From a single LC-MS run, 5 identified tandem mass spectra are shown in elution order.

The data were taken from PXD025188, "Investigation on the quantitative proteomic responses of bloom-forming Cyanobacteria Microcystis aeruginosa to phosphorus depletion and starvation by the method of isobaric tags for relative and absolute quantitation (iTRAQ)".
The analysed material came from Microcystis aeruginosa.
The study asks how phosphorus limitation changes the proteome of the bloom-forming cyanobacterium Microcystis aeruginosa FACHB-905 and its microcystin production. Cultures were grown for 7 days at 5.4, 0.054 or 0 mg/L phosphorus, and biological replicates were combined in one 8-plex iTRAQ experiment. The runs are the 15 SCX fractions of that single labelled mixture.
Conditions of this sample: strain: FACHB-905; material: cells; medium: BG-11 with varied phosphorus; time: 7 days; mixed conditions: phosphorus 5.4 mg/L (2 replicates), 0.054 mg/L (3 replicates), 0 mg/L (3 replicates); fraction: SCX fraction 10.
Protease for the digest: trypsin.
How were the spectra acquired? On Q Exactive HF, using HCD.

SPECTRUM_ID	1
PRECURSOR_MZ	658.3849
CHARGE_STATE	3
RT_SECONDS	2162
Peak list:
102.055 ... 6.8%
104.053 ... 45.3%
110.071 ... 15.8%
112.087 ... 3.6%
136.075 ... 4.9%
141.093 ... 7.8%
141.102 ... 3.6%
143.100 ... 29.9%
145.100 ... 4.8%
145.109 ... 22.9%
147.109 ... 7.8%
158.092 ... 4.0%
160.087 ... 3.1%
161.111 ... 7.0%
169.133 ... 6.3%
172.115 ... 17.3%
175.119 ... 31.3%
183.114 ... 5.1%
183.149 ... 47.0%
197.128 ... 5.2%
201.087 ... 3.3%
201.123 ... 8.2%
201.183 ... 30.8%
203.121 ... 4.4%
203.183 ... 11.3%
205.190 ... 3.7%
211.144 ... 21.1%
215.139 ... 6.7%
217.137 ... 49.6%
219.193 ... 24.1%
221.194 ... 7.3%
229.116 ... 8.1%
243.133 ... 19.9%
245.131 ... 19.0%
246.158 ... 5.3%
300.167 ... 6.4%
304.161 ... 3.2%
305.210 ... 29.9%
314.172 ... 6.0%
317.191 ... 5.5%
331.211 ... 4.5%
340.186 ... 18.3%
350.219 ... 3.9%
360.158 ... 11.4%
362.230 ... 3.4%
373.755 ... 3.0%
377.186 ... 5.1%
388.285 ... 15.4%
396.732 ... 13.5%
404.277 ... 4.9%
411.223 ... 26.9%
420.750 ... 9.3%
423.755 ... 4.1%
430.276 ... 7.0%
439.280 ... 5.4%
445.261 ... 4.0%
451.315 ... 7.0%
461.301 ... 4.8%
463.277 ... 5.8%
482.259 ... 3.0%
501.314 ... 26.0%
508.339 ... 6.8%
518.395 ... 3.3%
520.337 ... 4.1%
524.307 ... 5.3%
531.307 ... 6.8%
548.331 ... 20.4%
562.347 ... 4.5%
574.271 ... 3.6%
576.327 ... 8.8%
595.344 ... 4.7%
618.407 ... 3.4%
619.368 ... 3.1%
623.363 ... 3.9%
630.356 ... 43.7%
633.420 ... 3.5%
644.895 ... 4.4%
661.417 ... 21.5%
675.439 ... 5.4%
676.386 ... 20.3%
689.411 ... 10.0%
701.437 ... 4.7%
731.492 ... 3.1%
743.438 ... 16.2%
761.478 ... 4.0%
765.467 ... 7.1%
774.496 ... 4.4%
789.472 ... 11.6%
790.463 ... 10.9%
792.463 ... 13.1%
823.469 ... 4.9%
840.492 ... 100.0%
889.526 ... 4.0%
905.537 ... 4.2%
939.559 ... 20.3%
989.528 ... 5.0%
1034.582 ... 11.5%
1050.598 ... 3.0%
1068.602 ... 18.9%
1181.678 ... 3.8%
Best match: MLDK[+304.2054]IEVPIEAIAAR (99%)
Modifications: an iTRAQ 8-plex tag on K4; Elemental formula: C81[13C]7H153N22[15N]O25S; Mass error: -0.3 ppm
Fragment annotation: [(102.055, "imm E"), (104.053, "imm M"), (112.087, "imm R-17"), (158.092, "y1-17"), (169.133, "int VP-28"), (175.119, "y1"), (183.149, "int PI-28"), (197.128, "int VP"), (201.087, "int EA"), (201.123, "int LD-28"), (211.144, "int PI"), (215.139, "int IE-28"), (217.137, "a2"), (229.116, "int LD"), (243.133, "int IE"), (245.131, "b2"), (246.158, "y2"), (300.167, "y3-17"), (305.210, "tag ion"), (314.172, "int IEA"), (317.191, "y3"), (340.186, "int PIE"), (360.158, "b3"), (396.732, "b4(2+)"), (411.223, "int PIEA"), (420.750, "y8(2+)"), (430.276, "y4"), (501.314, "y5"), (520.337, "int DK[+304.2054]-28"), (524.307, "int PIEAI"), (548.331, "int DK[+304.2054]"), (595.344, "int PIEAIA"), (630.356, "y6"), (661.417, "int LDK[+304.2054]"), (743.438, "y7"), (774.496, "int LDK[+304.2054]I"), (790.463, "int DK[+304.2054]IE"), (792.463, "b4"), (823.469, "y8-17"), (840.492, "y8"), (905.537, "b5"), (939.559, "y9"), (1034.582, "b6"), (1050.598, "y10-18"), (1068.602, "y10"), (1181.678, "y11")]

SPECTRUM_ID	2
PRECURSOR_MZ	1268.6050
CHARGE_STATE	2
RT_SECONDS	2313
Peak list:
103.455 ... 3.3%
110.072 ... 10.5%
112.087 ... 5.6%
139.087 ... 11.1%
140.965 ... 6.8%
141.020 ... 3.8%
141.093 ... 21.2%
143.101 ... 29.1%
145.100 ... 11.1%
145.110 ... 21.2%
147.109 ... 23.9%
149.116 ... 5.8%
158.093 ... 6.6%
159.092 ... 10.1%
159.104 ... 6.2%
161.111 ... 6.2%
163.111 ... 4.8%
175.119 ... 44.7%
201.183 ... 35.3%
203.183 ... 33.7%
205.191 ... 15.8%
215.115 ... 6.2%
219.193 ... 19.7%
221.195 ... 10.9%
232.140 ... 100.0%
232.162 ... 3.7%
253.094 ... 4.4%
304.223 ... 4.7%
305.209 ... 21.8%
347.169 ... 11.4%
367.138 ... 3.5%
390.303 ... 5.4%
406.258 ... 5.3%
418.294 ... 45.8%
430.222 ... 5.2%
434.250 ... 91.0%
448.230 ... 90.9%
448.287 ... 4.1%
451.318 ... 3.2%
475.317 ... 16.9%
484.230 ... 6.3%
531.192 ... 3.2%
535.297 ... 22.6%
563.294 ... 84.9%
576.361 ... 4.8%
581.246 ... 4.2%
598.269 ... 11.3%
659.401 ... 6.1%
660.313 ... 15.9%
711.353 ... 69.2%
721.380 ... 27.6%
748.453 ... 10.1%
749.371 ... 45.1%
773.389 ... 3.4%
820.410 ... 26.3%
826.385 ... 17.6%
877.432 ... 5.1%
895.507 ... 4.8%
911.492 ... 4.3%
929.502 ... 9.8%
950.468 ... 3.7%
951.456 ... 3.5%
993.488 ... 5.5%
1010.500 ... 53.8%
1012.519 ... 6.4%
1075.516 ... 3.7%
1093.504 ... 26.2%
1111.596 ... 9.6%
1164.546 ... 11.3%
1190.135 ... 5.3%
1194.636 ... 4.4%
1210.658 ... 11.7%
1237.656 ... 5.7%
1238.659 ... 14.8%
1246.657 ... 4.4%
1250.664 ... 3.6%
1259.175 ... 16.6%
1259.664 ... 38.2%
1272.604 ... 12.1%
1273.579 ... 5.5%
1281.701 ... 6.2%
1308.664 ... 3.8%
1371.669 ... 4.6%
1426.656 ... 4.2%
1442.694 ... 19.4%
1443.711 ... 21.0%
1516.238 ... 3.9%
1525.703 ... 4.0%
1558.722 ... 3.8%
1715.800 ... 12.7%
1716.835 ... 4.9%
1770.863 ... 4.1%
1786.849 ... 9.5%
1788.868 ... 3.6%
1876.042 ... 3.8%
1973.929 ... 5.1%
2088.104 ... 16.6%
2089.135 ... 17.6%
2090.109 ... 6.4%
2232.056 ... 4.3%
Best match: [+304.2054]-EEWAGTDAVFDAIDINHDGR as its M+1 isotope (99%)
Modifications: an iTRAQ 8-plex tag on the N-terminus; Elemental formula: C103[13C]7H163N30[15N]O38
Fragment annotation: [(110.072, "imm H"), (112.087, "imm R-17"), (158.093, "y1-17"), (159.092, "imm W"), (175.119, "y1"), (215.115, "y2-17"), (232.140, "y2"), (253.094, "int HD"), (347.169, "y3"), (367.138, "int NHD"), (406.258, "a1"), (434.250, "b1"), (484.230, "y4"), (535.297, "a2"), (563.294, "b2"), (581.246, "y5-17"), (598.269, "y5"), (711.353, "y6"), (721.380, "a3"), (749.371, "b3"), (820.410, "b4"), (826.385, "y7"), (877.432, "b5"), (993.488, "y9-17"), (1010.500, "y9"), (1075.516, "b7-18"), (1093.504, "b7"), (1164.546, "b8"), (1272.604, "y11"), (1371.669, "y12"), (1442.694, "y13"), (1525.703, "b11"), (1715.800, "y16"), (1786.849, "y17")]

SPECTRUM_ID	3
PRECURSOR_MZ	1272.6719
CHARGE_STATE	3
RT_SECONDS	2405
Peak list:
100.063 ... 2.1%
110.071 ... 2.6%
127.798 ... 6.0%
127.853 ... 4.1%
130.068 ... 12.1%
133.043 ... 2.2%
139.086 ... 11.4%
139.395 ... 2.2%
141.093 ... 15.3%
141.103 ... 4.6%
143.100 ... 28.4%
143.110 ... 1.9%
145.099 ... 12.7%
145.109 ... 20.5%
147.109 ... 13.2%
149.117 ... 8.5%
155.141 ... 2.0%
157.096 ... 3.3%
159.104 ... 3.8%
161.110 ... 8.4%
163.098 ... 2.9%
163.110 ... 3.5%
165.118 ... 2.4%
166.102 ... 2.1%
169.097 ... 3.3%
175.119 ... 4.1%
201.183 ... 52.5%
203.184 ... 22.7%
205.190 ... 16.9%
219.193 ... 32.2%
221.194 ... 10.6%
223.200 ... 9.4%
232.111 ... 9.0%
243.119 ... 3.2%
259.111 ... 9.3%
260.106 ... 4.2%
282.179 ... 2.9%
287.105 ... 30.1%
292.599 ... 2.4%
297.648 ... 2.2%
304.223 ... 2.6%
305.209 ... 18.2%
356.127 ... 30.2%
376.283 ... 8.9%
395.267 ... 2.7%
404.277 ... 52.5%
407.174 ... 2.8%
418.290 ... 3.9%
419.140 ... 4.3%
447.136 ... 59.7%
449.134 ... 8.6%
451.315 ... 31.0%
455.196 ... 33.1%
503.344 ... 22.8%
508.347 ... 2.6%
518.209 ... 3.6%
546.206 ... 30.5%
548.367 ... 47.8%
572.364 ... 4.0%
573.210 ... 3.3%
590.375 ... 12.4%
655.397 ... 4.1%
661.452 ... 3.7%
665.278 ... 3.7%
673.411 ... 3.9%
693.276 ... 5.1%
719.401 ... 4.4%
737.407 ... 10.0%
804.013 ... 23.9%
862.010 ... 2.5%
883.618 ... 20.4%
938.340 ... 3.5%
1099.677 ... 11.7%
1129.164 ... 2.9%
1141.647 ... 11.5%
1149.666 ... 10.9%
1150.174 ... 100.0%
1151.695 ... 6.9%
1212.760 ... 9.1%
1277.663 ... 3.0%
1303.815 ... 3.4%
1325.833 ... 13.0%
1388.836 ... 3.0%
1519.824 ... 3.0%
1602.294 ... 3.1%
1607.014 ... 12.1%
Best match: [+304.2054]-VVSM[+15.9949]PC[+57.0215]WELFEEQSAEYK[+304.2054]ESVLPK[+304.2054] as its M+2 isotope (90%)
Modifications: an iTRAQ 8-plex tag on the N-terminus, oxidation on M4, carbamidomethylation on C6, an iTRAQ 8-plex tag on K18 and an iTRAQ 8-plex tag on K24; Elemental formula: C151[13C]21H269N38[15N]3O51S2
Fragment annotation: [(133.043, "imm C(cam)"), (305.209, "tag ion"), (376.283, "a1"), (404.277, "b1"), (451.315, "y1"), (503.344, "b2"), (548.367, "y2"), (572.364, "b3-18"), (590.375, "b3"), (661.452, "y3"), (673.411, "b4-64"), (719.401, "b4-18"), (737.407, "b4")]

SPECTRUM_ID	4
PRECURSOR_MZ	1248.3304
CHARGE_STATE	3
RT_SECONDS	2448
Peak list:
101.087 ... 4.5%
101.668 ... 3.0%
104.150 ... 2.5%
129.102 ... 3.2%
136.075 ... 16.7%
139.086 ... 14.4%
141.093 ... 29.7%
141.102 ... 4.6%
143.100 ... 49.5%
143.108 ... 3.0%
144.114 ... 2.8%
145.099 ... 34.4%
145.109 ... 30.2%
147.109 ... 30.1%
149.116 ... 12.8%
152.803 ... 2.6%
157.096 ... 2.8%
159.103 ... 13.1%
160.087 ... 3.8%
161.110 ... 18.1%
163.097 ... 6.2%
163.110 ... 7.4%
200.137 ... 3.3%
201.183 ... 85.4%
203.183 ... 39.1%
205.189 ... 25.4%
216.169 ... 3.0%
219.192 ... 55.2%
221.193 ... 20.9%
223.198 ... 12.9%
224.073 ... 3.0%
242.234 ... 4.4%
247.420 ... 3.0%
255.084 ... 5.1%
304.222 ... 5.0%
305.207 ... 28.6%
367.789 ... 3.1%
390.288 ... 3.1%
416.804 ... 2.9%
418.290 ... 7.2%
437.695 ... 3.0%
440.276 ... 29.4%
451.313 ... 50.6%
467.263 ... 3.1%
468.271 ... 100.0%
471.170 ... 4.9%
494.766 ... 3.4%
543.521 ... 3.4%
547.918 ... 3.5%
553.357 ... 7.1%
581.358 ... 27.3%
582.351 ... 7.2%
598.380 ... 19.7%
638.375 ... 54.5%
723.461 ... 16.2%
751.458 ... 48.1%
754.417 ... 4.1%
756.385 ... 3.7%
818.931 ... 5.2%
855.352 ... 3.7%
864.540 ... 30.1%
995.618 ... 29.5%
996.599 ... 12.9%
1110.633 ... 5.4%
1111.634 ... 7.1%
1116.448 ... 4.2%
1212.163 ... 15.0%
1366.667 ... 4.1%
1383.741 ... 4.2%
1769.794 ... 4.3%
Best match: [+304.2054]-YIGILPEEDYEQGK[+304.2054]DC[+57.0215]IN[+0.9840]GINIFK[+304.2054] as its M+1 isotope (85%)
Modifications: an iTRAQ 8-plex tag on the N-terminus, an iTRAQ 8-plex tag on K14, carbamidomethylation on C16, deamidation on N18 and an iTRAQ 8-plex tag on K24; Elemental formula: C148[13C]21H265N38[15N]3O51S
Fragment annotation: [(136.075, "imm Y"), (305.207, "tag ion"), (440.276, "a1"), (451.313, "y1"), (468.271, "b1"), (471.170, "int PEED"), (553.357, "a2"), (581.358, "b2"), (598.380, "y2"), (638.375, "b3"), (723.461, "a4"), (751.458, "b4"), (864.540, "b5"), (995.618, "y6"), (1110.633, "y7"), (1111.634, "y7 M+1"), (1383.741, "y9")]

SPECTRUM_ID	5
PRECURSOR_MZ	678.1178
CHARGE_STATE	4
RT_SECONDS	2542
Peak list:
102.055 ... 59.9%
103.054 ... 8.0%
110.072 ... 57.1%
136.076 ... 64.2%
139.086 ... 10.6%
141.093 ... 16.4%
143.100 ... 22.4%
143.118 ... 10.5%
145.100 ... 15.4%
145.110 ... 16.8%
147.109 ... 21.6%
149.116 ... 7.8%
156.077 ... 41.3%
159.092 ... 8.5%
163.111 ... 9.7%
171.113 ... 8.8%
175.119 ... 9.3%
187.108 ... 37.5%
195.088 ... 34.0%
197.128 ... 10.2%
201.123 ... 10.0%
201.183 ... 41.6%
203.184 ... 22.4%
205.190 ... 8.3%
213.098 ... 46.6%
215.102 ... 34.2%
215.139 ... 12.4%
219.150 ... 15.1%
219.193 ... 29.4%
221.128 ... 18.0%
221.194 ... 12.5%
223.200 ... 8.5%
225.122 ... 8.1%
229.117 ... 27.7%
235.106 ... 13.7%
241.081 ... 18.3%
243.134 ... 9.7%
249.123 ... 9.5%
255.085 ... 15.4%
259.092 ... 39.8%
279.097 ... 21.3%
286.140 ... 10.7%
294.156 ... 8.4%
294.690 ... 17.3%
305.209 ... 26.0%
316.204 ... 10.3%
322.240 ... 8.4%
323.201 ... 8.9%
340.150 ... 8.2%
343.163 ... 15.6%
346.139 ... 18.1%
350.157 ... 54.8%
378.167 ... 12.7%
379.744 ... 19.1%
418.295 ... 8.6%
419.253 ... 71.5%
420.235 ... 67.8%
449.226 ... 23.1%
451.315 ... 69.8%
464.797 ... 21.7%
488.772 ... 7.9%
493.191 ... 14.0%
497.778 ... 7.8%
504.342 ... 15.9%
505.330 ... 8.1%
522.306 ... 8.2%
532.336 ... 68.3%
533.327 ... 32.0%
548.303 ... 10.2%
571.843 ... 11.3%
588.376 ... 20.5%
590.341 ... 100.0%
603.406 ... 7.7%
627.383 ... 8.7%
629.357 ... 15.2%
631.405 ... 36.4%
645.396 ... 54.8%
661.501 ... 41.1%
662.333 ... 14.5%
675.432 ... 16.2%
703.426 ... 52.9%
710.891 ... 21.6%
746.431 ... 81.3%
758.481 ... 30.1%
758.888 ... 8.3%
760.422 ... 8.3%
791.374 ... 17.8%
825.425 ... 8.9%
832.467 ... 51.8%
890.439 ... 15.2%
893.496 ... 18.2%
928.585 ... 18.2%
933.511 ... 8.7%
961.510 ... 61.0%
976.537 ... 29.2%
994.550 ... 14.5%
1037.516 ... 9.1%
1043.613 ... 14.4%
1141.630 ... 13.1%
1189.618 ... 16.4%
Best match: [+304.2054]-DLGLEEIDVYDVDGLLGHK[+304.2054] as its M+1 isotope (99%)
Modifications: an iTRAQ 8-plex tag on the N-terminus and an iTRAQ 8-plex tag on K19; Elemental formula: C107[13C]14H194N28[15N]2O39
Fragment annotation: [(102.055, "imm E"), (110.072, "imm H"), (136.076, "imm Y"), (286.140, "int DGL"), (294.690, "y2(2+)"), (305.209, "tag ion"), (323.201, "y3(2+)"), (378.167, "int DVY"), (379.744, "y4(2+)"), (420.235, "b1"), (451.315, "y1"), (464.797, "y6(2+)"), (493.191, "int DVYD"), (505.330, "a2"), (522.306, "y7(2+)"), (533.327, "b2"), (571.843, "y8(2+)"), (588.376, "y2"), (590.341, "b3"), (627.383, "y3-18"), (629.357, "y9(2+)"), (645.396, "y3"), (675.432, "a4"), (703.426, "b4"), (710.891, "y10(2+)"), (758.481, "y4"), (760.422, "y11(2+)"), (832.467, "b5"), (928.585, "y6"), (933.511, "a6"), (961.510, "b6"), (1043.613, "y7"), (1189.618, "b8")]